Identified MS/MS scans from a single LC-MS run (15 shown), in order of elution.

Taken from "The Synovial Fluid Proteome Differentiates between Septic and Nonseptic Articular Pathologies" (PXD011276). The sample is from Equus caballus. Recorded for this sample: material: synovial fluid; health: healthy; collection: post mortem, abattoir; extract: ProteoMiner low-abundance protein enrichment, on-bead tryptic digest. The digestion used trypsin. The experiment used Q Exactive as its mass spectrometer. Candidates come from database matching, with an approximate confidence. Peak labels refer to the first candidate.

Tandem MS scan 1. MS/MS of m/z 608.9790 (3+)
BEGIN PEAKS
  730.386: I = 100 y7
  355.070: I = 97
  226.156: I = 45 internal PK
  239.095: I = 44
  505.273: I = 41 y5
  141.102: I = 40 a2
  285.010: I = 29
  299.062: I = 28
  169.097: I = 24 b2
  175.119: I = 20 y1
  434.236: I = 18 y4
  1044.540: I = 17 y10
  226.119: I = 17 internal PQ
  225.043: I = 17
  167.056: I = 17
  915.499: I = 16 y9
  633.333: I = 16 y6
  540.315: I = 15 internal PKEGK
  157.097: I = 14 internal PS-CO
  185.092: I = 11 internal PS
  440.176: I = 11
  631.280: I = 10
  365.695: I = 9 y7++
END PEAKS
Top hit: APSGENPKEGKPQAGTTR (probable)
Formula: C75H125N25O28 | Precursor neutral mass: 1823.915 Da

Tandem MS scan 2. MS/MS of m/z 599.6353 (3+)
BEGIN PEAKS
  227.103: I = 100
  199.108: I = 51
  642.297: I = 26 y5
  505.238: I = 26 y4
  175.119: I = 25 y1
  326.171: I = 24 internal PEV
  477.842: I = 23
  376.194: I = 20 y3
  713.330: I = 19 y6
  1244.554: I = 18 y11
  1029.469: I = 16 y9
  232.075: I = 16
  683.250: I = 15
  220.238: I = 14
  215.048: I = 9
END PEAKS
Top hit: VKPEVSQSTQAHESNR (probable)
Formula: C73H121N25O28 | Precursor neutral mass: 1795.884 Da

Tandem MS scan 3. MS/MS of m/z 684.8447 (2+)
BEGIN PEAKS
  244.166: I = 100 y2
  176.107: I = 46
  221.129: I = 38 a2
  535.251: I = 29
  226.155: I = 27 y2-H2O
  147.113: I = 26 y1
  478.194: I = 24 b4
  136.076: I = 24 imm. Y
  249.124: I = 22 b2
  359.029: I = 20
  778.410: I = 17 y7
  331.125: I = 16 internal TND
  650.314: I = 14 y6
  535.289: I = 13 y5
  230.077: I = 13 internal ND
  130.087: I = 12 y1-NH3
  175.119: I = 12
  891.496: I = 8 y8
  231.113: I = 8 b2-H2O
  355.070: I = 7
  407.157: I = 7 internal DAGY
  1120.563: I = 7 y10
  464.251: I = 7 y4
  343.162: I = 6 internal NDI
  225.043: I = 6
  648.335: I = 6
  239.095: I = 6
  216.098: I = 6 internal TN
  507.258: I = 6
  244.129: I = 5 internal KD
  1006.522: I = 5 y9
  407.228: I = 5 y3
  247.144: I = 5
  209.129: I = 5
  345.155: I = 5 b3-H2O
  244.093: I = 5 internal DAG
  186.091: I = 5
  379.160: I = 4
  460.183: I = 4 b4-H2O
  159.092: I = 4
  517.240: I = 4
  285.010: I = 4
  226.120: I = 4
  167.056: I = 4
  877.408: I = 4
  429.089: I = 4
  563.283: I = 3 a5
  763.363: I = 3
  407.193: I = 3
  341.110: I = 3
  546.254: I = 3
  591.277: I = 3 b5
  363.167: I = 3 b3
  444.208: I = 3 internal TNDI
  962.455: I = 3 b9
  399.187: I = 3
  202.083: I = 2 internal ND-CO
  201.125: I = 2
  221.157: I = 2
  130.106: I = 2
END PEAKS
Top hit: FTNDIKDAGYPK (secure)
Formula: C62H93N15O20 | Precursor neutral mass: 1367.675 Da

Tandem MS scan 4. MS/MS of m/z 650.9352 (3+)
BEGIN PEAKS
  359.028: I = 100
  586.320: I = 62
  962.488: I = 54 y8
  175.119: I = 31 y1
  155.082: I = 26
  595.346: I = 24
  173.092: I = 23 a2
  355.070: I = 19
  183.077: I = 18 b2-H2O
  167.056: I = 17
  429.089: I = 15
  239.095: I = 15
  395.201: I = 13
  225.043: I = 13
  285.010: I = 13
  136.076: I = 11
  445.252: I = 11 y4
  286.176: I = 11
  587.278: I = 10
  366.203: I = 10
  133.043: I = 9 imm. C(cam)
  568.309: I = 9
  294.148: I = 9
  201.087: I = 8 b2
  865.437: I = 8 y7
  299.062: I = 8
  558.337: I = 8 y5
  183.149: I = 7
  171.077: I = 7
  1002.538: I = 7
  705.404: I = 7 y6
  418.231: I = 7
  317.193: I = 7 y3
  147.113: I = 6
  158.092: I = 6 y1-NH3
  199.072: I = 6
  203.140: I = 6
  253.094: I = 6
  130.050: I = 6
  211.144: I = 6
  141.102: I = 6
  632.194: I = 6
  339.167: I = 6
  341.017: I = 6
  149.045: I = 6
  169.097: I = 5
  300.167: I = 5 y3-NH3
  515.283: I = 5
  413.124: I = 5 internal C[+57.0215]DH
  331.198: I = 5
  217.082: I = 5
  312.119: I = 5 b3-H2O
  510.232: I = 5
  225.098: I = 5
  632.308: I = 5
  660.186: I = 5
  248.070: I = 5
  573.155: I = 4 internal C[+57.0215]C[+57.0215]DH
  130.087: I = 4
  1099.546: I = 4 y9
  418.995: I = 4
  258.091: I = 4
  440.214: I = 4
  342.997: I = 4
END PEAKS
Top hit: EAESC[+57.0215]C[+57.0215]DHPC[+57.0215]FLQAAR (secure)
Formula: C78H119N25O28S3 | Precursor neutral mass: 1949.784 Da

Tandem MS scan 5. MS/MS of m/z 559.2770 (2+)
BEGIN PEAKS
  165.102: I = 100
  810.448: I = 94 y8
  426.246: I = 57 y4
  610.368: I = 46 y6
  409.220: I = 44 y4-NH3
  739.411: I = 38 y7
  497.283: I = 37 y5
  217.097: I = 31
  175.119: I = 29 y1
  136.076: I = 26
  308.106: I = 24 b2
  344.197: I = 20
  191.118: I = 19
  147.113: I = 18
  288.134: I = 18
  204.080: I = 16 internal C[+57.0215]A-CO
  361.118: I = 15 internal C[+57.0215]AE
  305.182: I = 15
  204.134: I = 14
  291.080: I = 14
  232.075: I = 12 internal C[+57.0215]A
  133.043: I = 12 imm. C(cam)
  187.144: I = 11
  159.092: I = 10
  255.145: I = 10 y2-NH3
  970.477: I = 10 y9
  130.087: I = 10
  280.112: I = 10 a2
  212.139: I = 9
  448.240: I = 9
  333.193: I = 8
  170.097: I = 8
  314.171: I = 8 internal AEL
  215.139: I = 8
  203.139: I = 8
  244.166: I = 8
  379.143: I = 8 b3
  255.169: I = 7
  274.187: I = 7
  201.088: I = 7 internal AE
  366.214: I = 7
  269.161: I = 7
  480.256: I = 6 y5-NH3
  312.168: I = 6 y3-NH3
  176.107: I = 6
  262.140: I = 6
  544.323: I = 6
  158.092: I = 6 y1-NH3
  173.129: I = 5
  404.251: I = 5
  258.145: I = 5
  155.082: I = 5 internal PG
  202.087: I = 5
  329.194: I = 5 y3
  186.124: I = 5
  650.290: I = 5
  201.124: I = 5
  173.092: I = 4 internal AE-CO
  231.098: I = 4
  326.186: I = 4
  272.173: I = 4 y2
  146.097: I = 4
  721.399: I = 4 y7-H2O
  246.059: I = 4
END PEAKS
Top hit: FC[+57.0215]AELAPGPR (secure)
Formula: C49H76N14O14S | Precursor neutral mass: 1116.539 Da

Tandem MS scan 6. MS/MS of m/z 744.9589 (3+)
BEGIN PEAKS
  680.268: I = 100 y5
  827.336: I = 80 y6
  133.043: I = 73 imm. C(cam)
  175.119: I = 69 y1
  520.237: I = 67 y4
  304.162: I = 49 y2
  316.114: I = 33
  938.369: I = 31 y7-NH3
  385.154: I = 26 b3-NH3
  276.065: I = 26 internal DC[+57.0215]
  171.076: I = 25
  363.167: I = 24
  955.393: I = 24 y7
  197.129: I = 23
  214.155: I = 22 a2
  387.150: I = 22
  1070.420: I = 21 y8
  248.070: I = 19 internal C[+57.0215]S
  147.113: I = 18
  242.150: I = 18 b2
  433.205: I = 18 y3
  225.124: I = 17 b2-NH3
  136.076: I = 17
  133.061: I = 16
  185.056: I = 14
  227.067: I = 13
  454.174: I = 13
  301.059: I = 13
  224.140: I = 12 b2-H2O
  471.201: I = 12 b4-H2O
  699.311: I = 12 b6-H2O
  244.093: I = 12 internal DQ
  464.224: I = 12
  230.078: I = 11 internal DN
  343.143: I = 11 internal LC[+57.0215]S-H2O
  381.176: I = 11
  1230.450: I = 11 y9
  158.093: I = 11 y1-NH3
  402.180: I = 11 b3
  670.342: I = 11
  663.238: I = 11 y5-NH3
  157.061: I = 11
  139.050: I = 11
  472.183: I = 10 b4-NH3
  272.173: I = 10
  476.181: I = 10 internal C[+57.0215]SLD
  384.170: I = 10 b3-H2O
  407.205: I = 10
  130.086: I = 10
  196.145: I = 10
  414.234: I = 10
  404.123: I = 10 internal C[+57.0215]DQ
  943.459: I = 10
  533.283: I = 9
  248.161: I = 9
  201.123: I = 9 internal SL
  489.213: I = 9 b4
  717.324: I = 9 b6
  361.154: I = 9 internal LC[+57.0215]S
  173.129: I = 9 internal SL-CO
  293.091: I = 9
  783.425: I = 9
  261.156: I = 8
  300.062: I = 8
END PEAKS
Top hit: QLC[+57.0215]SLDNGDC[+57.0215]DQFC[+57.0215]SEER (secure)
Formula: C86H133N27O37S3 | Precursor neutral mass: 2231.855 Da
Probable co-eluting peptide: DSDNLC[+57.0215]LHFNPR, 2+, precursor 744.34. Ions: y2 272.173, y4 533.283, y5 670.342, y6 783.425, y7 943.459

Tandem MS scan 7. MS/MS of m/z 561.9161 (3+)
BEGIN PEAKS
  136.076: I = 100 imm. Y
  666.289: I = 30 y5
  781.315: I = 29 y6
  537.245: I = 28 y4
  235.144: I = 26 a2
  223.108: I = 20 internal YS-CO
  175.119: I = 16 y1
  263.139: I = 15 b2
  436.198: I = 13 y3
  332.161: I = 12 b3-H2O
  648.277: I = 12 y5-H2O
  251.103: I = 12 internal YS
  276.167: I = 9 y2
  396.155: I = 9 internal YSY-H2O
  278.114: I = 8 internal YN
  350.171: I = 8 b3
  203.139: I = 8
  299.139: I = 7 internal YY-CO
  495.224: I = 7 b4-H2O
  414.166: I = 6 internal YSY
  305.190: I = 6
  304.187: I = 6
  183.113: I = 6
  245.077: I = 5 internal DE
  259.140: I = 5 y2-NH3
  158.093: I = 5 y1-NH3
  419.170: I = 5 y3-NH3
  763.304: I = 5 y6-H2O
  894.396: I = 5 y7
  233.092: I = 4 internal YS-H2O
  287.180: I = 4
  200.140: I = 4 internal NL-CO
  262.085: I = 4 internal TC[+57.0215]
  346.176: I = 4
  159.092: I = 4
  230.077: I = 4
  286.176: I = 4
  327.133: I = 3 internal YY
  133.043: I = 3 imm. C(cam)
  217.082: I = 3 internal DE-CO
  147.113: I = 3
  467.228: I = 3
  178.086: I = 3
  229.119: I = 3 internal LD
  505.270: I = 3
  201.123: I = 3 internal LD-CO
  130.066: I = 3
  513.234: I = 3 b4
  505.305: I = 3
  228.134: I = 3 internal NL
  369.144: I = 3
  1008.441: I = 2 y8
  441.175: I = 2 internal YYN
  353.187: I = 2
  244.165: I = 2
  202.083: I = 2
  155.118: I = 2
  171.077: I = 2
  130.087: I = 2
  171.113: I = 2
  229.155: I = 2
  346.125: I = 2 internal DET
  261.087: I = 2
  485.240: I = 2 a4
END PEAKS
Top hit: VYSYYNLDETC[+57.0215]TR (secure)
Formula: C73H106N18O26S | Precursor neutral mass: 1682.726 Da

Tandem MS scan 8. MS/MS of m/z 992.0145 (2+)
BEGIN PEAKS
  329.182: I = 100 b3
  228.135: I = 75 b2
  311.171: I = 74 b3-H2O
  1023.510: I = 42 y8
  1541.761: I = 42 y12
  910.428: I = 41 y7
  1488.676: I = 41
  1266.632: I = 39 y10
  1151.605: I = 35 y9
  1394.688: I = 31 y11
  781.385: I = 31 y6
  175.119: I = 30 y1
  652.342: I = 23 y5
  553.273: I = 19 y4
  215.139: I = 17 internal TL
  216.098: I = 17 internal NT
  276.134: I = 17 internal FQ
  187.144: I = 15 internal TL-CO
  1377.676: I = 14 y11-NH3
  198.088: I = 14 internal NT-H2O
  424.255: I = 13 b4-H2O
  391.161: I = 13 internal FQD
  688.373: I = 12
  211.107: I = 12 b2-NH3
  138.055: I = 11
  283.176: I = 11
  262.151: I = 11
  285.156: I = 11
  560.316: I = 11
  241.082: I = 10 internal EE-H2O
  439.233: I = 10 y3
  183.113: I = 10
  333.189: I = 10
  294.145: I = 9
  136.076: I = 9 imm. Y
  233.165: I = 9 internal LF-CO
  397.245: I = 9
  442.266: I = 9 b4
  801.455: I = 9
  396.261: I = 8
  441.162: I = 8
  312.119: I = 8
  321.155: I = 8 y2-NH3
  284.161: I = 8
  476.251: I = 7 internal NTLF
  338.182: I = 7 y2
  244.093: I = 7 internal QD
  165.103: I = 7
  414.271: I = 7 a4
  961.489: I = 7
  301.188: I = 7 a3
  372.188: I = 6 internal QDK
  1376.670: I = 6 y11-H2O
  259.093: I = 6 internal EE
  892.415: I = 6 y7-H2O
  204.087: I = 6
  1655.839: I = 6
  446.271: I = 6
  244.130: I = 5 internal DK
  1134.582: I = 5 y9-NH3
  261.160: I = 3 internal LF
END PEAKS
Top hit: LNTLFQDKLEEVNTYR (secure)
Formula: C88H139N23O29 | Precursor neutral mass: 1982.014 Da

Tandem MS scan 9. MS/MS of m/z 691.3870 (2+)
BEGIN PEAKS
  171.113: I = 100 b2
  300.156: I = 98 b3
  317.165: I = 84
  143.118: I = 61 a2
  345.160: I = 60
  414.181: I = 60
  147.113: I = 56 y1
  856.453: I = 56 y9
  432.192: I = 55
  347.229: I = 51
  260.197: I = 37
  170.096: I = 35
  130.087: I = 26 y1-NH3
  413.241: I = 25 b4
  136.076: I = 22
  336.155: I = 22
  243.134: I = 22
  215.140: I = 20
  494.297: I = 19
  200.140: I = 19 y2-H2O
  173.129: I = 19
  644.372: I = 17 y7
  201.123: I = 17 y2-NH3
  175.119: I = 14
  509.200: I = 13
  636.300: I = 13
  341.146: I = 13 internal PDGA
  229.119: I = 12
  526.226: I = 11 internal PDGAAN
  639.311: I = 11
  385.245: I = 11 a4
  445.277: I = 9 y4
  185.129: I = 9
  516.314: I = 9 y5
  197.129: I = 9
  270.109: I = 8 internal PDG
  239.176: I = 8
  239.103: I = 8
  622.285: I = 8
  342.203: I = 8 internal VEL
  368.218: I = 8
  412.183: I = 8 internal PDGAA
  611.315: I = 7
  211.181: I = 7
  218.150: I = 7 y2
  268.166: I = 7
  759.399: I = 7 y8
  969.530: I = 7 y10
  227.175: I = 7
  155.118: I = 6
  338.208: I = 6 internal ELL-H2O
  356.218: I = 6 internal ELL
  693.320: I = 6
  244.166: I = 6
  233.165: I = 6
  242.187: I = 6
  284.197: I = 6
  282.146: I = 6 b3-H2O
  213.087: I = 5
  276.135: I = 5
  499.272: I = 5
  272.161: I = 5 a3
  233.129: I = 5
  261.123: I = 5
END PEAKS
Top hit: AVELLPDGAANLAK (secure)
Formula: C61H104N16O20 | Precursor neutral mass: 1380.759 Da

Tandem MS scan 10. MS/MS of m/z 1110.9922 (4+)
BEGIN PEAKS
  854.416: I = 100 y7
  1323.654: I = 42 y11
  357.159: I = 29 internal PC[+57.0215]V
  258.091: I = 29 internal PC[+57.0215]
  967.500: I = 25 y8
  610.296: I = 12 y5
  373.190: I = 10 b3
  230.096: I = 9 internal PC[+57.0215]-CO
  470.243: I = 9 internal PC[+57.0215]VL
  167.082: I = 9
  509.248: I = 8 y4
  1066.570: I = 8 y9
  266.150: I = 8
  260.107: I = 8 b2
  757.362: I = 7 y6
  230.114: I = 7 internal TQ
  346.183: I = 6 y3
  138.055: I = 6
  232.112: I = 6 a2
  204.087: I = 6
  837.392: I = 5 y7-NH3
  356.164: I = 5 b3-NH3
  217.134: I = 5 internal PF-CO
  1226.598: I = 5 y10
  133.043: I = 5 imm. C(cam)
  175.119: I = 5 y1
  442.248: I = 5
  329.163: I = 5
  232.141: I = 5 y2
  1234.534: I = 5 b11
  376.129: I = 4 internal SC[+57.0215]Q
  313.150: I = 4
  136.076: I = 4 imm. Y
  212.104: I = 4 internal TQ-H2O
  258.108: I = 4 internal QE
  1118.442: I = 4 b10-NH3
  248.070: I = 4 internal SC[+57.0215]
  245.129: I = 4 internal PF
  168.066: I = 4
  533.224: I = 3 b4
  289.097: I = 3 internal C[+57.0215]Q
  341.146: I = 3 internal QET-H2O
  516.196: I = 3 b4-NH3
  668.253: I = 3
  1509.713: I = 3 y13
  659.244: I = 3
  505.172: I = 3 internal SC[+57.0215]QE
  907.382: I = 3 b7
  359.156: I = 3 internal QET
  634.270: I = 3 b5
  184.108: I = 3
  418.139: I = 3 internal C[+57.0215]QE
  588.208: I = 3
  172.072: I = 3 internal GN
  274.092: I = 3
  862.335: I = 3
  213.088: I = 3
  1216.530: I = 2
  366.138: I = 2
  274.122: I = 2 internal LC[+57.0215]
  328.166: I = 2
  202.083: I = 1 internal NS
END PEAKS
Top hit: QMLC[+57.0215]TC[+57.0215]LGNGVSC[+57.0215]QETAVTQTYGGNSNGEPC[+57.0215]VLPFTYNGR (probable)
Formula: C183H286N54O65S5 | Precursor neutral mass: 4439.940 Da

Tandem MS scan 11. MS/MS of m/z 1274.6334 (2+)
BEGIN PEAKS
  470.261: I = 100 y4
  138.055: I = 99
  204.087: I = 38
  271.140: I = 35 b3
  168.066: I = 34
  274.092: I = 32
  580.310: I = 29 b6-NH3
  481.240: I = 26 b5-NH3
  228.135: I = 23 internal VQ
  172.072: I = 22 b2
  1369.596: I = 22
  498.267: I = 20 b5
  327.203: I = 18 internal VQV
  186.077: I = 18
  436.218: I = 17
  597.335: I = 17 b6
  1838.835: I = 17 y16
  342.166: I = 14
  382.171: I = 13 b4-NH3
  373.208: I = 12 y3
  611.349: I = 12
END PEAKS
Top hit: GNVQVVIPFLTESYNSSQDPPEK (probable)
Formula: C113H174N28O39 | Precursor neutral mass: 2547.252 Da

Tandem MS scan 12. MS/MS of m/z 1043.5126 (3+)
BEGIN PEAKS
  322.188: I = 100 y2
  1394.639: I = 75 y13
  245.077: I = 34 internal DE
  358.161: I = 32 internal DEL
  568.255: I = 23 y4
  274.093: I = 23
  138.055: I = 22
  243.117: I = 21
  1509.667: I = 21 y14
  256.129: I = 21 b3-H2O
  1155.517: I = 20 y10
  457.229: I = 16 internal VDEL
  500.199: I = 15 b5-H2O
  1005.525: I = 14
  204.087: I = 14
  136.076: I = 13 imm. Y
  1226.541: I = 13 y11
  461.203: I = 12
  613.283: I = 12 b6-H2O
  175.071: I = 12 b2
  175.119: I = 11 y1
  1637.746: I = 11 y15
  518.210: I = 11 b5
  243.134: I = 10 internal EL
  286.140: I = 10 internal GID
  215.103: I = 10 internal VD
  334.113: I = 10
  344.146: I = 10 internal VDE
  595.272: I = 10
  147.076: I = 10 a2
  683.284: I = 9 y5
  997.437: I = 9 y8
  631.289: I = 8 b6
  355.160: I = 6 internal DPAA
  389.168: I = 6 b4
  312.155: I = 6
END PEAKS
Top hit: SSVDELVGIDYSLLKDPAASASNLDMDFR (secure)
Formula: C135H214N34O49S | Precursor neutral mass: 3127.516 Da

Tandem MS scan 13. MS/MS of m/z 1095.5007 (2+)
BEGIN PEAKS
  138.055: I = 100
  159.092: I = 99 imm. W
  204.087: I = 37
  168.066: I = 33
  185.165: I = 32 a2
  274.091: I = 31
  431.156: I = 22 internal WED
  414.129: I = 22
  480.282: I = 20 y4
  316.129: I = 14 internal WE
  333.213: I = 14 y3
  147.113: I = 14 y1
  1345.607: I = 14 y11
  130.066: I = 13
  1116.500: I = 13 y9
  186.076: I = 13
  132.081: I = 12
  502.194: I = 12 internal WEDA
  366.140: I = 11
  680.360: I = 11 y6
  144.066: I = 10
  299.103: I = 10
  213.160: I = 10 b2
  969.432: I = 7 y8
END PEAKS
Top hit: LVWEDAMTQFC[+57.0215]EAEFSVK (probable)
Formula: C98H144N22O31S2 | Precursor neutral mass: 2188.987 Da

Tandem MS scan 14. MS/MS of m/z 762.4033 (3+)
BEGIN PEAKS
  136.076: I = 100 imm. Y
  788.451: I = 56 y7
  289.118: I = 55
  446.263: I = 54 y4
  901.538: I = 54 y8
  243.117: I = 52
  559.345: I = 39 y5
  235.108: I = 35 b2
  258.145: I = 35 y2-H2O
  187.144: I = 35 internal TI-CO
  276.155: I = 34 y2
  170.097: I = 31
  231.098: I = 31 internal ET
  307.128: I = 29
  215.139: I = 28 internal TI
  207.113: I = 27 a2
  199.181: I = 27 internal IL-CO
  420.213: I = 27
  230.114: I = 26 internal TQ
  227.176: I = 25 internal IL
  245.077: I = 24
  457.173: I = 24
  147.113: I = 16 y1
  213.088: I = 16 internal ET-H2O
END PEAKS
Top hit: FSISSNYELETILTQLGIEK (probable)
Formula: C103H165N23O35 | Precursor neutral mass: 2284.188 Da

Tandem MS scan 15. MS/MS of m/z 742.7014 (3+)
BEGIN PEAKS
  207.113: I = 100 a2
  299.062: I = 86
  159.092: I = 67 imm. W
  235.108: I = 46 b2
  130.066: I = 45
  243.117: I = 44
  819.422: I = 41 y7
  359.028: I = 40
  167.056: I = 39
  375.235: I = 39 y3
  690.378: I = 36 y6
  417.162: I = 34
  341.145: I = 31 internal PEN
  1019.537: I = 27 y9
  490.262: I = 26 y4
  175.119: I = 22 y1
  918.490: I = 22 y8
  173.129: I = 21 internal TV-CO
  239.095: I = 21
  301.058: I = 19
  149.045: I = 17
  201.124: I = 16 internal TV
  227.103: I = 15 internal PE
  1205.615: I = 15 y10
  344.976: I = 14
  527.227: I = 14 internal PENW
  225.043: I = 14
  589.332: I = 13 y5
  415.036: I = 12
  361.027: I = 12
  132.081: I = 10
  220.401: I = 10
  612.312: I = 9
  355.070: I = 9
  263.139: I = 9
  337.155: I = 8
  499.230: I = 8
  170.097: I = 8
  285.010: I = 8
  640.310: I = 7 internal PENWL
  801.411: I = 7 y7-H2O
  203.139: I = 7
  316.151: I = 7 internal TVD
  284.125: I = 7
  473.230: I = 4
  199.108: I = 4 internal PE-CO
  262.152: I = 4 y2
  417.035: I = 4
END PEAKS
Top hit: SFFPENWLWTVETVDLSR (secure)
Formula: C105H148N24O30 | Precursor neutral mass: 2225.082 Da